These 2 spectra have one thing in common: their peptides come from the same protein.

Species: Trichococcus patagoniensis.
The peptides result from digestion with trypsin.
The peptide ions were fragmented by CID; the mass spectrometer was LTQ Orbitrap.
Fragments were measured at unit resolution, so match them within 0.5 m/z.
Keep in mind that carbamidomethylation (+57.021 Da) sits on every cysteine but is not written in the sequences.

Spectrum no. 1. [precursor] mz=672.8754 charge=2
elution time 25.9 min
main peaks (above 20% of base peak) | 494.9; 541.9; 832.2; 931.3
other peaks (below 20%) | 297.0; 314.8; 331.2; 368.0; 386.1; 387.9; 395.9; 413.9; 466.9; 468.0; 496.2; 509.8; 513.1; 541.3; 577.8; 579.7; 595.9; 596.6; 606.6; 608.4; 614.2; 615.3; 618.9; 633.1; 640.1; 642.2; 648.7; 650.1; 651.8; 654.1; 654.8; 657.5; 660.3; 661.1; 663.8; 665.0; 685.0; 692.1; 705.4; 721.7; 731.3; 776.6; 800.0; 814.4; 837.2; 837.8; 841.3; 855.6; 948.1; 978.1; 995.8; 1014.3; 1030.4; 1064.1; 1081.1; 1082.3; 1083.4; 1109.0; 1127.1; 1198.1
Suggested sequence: EGQVVTADTLIAK [99%]
Peak labels:
* 660.3 = y6+
* 731.3 = y7+
* 832.2 = y8+
* 931.3 = y9+
* 1030.4 = y10+
* 579.7 = y11++
* 314.8 = b3+
* 413.9 = b4+
* 513.1 = b5+
* 614.2 = b6+
* 1014.3 = b10+
* 642.2 = y6-H2O+
* 814.4 = y8-H2O+
* 297.0 = b3-H2O+
* 395.9 = b4-H2O+
* 386.1 = a4+
* 663.8 = precursor-H2O++
* 661.1 = y6+ iso1

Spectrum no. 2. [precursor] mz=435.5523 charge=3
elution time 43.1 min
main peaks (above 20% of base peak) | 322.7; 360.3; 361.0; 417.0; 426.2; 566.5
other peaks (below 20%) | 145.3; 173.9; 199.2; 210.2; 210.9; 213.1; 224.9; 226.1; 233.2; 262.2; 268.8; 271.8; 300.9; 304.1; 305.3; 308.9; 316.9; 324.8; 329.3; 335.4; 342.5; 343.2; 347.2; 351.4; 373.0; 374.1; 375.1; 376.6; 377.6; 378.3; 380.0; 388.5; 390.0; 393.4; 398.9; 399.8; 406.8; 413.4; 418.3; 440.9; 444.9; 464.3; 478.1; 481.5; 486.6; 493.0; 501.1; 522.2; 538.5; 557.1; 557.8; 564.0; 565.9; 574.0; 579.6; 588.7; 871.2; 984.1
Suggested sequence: (ac)-MFGFFKKDDK [95%]
Peak labels:
* 262.2 = y2+
* 464.3 = y7++
* 493.0 = y8++
* 566.5 = y9++
* 522.2 = b8++
* 360.3 = b3-H2O+ or y3-NH3+

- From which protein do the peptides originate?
  PTS system glucose-specific IIA component (C8U37_105127, A0A2T5IN44).

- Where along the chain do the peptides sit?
  MFGFFKKDDK (1-10), EGQVVTADTLIAK (108-120).

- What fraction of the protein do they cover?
  The peptides cover 23 of the 169 residues, i.e. 14%.